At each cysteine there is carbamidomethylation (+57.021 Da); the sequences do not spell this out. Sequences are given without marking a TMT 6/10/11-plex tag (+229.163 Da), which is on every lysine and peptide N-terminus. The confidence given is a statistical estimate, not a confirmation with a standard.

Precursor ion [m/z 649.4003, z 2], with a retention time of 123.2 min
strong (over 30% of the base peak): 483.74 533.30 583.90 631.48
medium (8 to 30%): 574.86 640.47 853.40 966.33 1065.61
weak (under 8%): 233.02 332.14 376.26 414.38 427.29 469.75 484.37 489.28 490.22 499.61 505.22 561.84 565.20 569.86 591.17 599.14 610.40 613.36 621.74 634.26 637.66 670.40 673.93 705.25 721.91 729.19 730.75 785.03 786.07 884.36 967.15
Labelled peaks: y2 +TL 233.02, y3 +V 332.14, y8 884.36, b2 +IA 414.38, b4 +PV 610.40, b6 +DQ 853.40, b7 +I 966.33, b8 +V 1065.61, y4-H2O 427.29, y6-H2O 670.40, prec-H2O++ 640.47, b7 iso1 967.15
Suggested sequence: IAPVDQIVTL
Match probability: 99%
Monoisotopic mass: 1296.7856 Da
Precursor error: +0.3 ppm
Share of listed intensity explained: 22%
Backbone bonds with an ion: 5 of 9
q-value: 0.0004
Organism: Mus musculus
Measured neutral mass: 1296.786 Da
Cleavage: one end was not made by the enzyme
Stretches of unproven order: I1-A2, P3-V4, D5-Q6, T9-L10

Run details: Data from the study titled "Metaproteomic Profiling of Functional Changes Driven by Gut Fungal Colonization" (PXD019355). Sample source (organism): Mus musculus. Sample conditions: material: jejunal tissue. The proteins were cleaved with trypsin. The spectra come from Orbitrap Fusion Lumos, and fragmentation was by CID. Low-resolution MS/MS; allow 0.5 m/z on fragment masses.